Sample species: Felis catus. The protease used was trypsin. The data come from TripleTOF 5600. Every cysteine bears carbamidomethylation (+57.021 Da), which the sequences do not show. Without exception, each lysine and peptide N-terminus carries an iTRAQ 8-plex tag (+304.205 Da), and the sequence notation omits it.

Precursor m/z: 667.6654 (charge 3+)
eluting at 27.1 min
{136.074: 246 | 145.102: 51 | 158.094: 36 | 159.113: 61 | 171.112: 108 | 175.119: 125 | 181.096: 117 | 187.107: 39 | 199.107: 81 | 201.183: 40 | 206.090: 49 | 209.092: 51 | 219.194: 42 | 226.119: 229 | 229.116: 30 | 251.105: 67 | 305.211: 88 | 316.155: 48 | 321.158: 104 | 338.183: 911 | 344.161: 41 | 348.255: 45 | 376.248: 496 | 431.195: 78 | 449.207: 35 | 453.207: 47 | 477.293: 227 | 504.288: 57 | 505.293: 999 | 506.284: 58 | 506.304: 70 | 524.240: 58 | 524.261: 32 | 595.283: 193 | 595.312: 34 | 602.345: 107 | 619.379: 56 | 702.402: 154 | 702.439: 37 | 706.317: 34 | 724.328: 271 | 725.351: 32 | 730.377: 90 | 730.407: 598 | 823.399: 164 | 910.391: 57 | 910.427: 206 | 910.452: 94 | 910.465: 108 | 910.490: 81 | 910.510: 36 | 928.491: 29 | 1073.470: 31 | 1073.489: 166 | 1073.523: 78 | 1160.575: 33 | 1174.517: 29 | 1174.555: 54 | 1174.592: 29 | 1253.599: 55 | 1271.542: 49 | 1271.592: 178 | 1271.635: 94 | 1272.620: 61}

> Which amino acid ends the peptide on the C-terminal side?
Arginine (R).

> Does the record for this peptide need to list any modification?
Nope.

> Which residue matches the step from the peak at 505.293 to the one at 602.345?
Here the gap is 97.052, a match for proline (P) with its residue mass of 97.053.

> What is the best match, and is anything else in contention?
AEPQPTYSVEAADYR - 99%

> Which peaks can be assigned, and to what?
505.293 [b2]; 338.183 [y2]; 730.407 [b4]; 376.248 [b1]; 724.328 [y6]; 136.074 [Y immonium]; 226.119 [PQ internal]; 477.293 [a2]; 910.427 [y8]; 595.283 [y5]; 1271.592 [y11]; 1073.489 [y9]; 823.399 [y7]; 175.119 [y1]; 181.096 [PT-H2O internal]; 171.112 [PT-CO internal]; 602.345 [b3]; 321.158 [y2-NH3]; 305.211 [whole tag]; 910.490 [b6-H2O]; 199.107 [PT internal]; 251.105 [YS internal]; 159.113 [SV-CO internal]; 524.240 [y4]; 1253.599 [y11-H2O]; 1174.555 [y10]; 453.207 [y3]; 348.255 [a1]; 187.107 [SV internal]; 158.094 [y1-NH3]; 449.207 [PTYS internal]; 706.317 [y6-H2O]; 1160.575 [b8-H2O]; 229.116 [VE internal]; 928.491 [b6]

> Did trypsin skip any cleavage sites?
Missed cleavages: none.

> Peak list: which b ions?
b1, b2, b3, b4 and b6.